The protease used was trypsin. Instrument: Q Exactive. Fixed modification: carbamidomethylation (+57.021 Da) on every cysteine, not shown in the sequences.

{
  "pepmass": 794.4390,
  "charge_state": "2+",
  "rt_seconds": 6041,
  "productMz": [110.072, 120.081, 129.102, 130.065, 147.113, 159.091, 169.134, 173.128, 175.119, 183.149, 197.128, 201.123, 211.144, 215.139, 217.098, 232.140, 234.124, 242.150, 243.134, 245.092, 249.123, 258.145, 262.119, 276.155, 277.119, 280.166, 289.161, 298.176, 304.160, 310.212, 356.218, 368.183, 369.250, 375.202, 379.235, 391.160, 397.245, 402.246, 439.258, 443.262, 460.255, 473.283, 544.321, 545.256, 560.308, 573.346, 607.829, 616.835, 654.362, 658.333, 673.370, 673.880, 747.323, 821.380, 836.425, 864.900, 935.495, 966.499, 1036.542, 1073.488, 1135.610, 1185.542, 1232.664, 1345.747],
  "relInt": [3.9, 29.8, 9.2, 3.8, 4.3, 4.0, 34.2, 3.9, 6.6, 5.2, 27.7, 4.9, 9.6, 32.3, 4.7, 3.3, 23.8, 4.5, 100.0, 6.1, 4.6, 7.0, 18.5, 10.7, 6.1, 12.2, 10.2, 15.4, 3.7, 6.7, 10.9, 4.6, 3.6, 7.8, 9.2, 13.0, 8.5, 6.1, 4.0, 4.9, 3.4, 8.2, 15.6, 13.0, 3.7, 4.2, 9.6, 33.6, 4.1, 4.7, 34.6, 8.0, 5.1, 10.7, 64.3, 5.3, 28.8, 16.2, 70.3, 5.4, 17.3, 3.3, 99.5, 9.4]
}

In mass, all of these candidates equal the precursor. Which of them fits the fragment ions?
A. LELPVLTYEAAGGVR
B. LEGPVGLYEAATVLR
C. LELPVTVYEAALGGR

It's C: LELPVTVYEAALGGR.

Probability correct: 0.99
What each peak is: y1 (175.119), y2 (232.140), y3 (289.161), y4 (402.246), y5 (473.283), y6 (544.321), y8 (836.425), y9 (935.495), y10 (1036.542), y11 (1135.610), y12 (1232.664), y12++ (616.835), y13 (1345.747), b2 (243.134), b3 (356.218), y12-H2O++ (607.829), a2 (215.139), int PV-CO (169.134), int VT-CO (173.128), int LP-CO (183.149), int PV (197.128), int VT (201.123), int LP (211.144), int ALG (242.150), int PVT-H2O (280.166), int PVT (298.176), int LPV (310.212), int PVTV (397.245), int ELPV (439.258), int PVTVY (560.308)